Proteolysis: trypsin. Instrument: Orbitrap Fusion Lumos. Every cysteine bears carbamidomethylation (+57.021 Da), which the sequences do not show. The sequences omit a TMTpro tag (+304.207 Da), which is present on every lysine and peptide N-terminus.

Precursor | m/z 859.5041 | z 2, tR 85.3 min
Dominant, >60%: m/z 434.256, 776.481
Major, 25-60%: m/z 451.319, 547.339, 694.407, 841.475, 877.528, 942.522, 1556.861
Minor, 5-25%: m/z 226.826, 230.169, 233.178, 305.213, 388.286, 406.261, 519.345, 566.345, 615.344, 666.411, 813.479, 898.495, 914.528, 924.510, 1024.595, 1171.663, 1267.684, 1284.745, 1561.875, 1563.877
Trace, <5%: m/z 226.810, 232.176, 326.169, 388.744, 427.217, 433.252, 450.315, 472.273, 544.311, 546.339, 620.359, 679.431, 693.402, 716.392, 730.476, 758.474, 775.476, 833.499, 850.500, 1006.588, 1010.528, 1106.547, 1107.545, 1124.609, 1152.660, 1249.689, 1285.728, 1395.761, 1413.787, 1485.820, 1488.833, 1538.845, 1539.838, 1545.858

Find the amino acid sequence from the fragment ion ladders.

A neutral mass of 1716.994 Da follows from the precursor at m/z 859.5041 with charge 2+.

y ions in order from the C-terminus, measured from water plus a proton (19.018):
y1 451.319: +432.301 = K(+304.21)
y2 566.345: +115.026 = D
y3 679.431: +113.086 = L/I
y4 776.481: +97.050 = P
y5 877.528: +101.047 = T
y6 1024.595: +147.067 = F
y7 1171.663: +147.068 = F
y8 1284.745: +113.082 = L/I
End of the y ladder to MH+: 433.26 = E with the terminal +304.21

b series (read from the N-terminus; start 1.007, a proton):
b1 434.256: +433.249 = E with the terminal +304.21
b2 547.339: +113.083 = L/I
b3 694.407: +147.068 = F
b4 841.475: +147.068 = F
b5 942.522: +101.047 = T
b7 1152.660: +210.138 = possibly L/I + P (order not shown)
b8 1267.684: +115.024 = D
Step from the last b ion to MH+ less water: 432.31 = K(+304.21)

The match is the peptide EIFFTPLDK. Its calculated mass is 1716.995 Da. The steps do not tell L from I, so the letters chosen there are not shown by the ladders.

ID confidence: secure
Assignments: y1 at 451.319; y2 at 566.345; y3 at 679.431; y4 at 776.481; y4 2+ at 388.744; y5 at 877.528; y6 at 1024.595; y7 at 1171.663; y8 at 1284.745; b1 at 434.256; b2 at 547.339; b3 at 694.407; b4 at 841.475; b5 at 942.522; b7 at 1152.660; b8 at 1267.684; y4-H2O at 758.474; y6-H2O at 1006.588; b5-H2O at 924.510; a1 at 406.261; a2 at 519.345; a3 at 666.411; a4 at 813.479; a5 at 914.528; precursor-H2O 2+ at 850.500; int(PLD) at 326.169; int(TPLD) at 427.217; tag ion at 305.213